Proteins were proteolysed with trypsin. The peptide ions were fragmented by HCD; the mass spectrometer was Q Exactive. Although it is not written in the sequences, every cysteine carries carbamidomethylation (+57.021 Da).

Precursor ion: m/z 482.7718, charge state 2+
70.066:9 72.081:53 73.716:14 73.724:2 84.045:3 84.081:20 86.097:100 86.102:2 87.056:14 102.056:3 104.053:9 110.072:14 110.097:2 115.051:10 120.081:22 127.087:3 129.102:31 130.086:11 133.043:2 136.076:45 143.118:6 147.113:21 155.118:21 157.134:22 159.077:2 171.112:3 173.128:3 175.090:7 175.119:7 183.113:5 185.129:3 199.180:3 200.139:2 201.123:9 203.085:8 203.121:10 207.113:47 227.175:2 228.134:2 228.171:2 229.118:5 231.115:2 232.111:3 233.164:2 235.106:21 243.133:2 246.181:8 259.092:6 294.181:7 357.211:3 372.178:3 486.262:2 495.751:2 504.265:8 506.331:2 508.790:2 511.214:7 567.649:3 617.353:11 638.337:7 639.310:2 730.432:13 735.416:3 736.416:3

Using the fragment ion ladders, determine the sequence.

Neutral mass 963.529 Da (precursor m/z 482.7718, 2+).

Reading the y ions from the C-terminus, with water plus a proton (19.018) as the start:
y1 147.113: +128.095 = K
y2 246.181: +99.068 = V
y4 504.265: +258.084 = perhaps E + E
y5 617.353: +113.088 = L/I
y6 730.432: +113.079 = L/I
Whole peptide (MH+) minus the last y ion: 234.10 = a gap that fits A + Y, or F + S, or H + P (order open)

Putting the steps together: [234.10 Da]LL[258.084 Da]VK. This is not a full sequence. Mass does not tell L from I, so L stands for either.

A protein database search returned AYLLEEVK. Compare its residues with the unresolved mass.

234.10 = AY (calculated 234.100)
258.084 = EE (calculated 258.085)
Whole peptide: calculated 963.528 Da, measured 963.529.

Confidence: secure, 99%
Interpreted peaks:
mz,ion
72.081,immonium V
84.045,immonium E-H2O
84.081,immonium K-NH3
86.097,immonium L/I
102.056,immonium E
129.102,y1-H2O
130.086,y1-NH3
136.076,immonium Y
147.113,y1
199.180,internal LL-CO
201.123,internal EV-CO
207.113,a2
227.175,internal LL
228.171,y2-H2O
229.118,internal EV
235.106,b2
243.133,internal LE
246.181,y2
259.092,internal EE
357.211,y3-H2O
372.178,internal LEE
504.265,y4
617.353,y5
730.432,y6